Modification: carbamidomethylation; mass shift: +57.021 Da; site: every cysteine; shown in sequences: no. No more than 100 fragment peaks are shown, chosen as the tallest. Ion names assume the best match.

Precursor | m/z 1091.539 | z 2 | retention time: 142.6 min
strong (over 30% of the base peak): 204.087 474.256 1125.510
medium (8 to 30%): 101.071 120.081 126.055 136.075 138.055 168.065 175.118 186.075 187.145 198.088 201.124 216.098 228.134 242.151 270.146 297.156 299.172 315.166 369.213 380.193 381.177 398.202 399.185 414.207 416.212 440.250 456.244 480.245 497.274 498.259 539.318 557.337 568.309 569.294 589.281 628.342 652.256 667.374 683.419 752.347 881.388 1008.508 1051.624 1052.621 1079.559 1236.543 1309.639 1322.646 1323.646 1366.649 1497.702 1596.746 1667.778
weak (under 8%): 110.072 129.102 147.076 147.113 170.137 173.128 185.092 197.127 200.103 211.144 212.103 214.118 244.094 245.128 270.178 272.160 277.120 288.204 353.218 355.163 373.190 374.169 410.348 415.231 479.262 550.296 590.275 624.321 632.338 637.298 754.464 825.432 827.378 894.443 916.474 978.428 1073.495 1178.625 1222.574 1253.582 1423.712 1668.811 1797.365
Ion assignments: no assignments
Peptide call: no confident match
Precursor neutral mass: 2181.063 Da

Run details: The sample was obtained from Dreissena rostriformis bugensis. Digestive gland lysed in urea/thiourea/CHAPS buffer, sonicated, reduced, alkylated and trypsin-digested in solution; nano-LC on PepMap C18 (50 cm) with 170 min gradient; Q Exactive HF-X data-dependent acquisition, top 15. Sample conditions: material: digestive gland. The digestion used trypsin. Tandem mass spectra were obtained on Q Exactive HF-X.